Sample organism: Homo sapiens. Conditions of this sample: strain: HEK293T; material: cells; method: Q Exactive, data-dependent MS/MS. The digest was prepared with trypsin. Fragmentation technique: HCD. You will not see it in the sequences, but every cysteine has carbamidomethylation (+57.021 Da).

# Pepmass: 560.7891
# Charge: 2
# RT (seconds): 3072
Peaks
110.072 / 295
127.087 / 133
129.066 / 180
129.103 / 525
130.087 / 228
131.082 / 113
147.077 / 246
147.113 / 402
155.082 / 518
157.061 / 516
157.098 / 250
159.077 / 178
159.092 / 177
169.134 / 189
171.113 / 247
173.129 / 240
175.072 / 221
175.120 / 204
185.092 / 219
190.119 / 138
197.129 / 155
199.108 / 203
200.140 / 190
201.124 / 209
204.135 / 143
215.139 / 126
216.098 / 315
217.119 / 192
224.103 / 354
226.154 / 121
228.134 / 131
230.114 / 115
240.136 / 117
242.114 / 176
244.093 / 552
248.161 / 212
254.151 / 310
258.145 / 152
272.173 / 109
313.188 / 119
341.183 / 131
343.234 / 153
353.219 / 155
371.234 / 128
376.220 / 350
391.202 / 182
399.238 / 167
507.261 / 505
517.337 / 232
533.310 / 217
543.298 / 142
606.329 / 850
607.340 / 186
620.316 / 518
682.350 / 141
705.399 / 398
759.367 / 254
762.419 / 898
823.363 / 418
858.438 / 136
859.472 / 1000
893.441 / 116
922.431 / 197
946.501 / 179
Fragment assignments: 129.103: y1-18, 130.087: y1-17, 147.077: a2, 147.113: y1, 157.061: b2-18, 175.072: b2, 224.103: int(SPG-18), 230.114: int(GAT), 242.114: int(SPG), 244.093: b3-18, 248.161: y2, 254.151: int(PGV), 341.183: int(SPGV), 353.219: int(PGVV), 376.220: y4, 507.261: y5, 606.329: y6, 705.399: y7, 762.419: y8, 859.472: y9, 946.501: y10
Peptide candidates:
1. SSSPGVVMGATK (high)
Mods: none | Molecular formula: C46H81N13O17S | Calculated mass: 1119.5594 Da | Precursor mass error: +3.8 ppm | Explained intensity: 49% | Source protein: AP-4 complex subunit beta-1 (AP4B1, Q9Y6B7) | Location: 246-257 | Protein's organism: Homo sapiens | Observed mass: 1119.564 Da